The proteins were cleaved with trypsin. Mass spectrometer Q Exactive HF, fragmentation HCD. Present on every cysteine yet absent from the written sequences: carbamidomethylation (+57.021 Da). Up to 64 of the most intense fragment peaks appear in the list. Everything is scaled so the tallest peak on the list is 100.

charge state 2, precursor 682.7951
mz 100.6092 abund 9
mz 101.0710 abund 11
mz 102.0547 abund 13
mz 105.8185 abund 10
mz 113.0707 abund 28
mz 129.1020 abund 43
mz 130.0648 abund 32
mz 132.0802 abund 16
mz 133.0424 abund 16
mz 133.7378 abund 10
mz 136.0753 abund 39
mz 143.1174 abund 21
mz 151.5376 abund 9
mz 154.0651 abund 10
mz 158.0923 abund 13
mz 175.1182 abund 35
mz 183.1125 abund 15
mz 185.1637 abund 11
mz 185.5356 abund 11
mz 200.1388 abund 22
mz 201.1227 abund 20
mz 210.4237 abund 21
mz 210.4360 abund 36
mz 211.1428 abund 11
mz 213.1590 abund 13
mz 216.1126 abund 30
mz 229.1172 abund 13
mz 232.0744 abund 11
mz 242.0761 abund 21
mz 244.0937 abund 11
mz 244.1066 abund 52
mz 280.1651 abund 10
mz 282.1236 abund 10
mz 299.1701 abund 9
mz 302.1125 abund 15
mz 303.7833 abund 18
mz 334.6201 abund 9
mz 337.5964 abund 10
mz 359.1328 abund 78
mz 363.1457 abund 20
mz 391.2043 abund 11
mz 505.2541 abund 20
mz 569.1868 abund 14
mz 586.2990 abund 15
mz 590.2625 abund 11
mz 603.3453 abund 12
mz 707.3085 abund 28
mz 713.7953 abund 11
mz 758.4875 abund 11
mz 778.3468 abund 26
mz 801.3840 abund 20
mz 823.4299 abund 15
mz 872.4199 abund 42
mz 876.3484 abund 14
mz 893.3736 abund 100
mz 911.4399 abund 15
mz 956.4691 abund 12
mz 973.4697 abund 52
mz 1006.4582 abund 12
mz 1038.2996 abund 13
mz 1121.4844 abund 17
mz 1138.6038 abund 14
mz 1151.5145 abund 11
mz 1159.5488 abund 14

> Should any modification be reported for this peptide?
Yes, this peptide carries deamidation on N5.

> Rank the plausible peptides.
GWDIN[Deamidated]ASDVACR [99%]

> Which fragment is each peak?
133.0424 imm(C(cam)), 158.0923 y1-NH3, 175.1182 y1, 216.1126 a2, 244.1066 b2, 359.1328 b3, 505.2541 y4, 707.3085 y6, 778.3468 y7, 876.3484 y8-NH3, 893.3736 y8, 1006.4582 y9, 1121.4844 y10

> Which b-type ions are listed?
b2 and b3.

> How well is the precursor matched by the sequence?
A theoretical m/z of 682.7986 puts the error at -5.1 ppm.